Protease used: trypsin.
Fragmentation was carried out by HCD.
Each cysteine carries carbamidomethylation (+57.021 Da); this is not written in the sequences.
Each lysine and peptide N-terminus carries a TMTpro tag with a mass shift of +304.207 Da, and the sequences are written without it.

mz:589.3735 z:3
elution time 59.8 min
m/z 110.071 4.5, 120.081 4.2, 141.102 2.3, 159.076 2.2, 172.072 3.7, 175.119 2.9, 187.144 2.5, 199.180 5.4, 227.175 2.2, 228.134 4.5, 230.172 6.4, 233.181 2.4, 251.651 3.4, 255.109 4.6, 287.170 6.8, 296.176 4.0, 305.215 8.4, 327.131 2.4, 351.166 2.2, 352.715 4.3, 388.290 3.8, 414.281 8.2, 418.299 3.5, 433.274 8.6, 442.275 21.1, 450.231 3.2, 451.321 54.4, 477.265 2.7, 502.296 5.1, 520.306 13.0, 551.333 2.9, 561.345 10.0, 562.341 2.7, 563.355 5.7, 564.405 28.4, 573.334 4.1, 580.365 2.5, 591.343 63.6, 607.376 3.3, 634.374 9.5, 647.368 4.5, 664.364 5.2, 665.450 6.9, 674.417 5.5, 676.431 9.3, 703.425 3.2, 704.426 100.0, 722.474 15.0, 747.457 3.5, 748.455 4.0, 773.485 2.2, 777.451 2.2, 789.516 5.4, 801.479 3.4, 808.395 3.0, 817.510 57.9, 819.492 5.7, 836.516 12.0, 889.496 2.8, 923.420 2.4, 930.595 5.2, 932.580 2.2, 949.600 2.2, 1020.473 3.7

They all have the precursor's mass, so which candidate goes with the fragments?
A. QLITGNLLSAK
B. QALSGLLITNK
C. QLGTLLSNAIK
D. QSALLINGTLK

D. b and y ions matched: 5 for A, 3 for B, 8 for C and 12 for D.

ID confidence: 99%
Assignments: 451.32 y1+ +K; 564.41 y2+ +L; 665.45 y3+ +T; 722.47 y4+ +G; 836.52 y5+ +N; 949.60 y6+ +I; 433.27 b1+ +Q; 520.31 b2+ +S; 591.34 b3+ +A; 704.43 b4+ +L; 817.51 b5+ +L; 930.60 b6+ +I; 819.49 y5-NH3+; 932.58 y6-NH3+; 502.30 b2-H2O+; 573.33 b3-H2O+; 676.43 a4+; 789.52 a5+; 159.08 SA internal; 172.07 NG internal; 199.18 LL-CO internal; 227.18 LL internal; 228.13 IN internal; 305.22 tag ion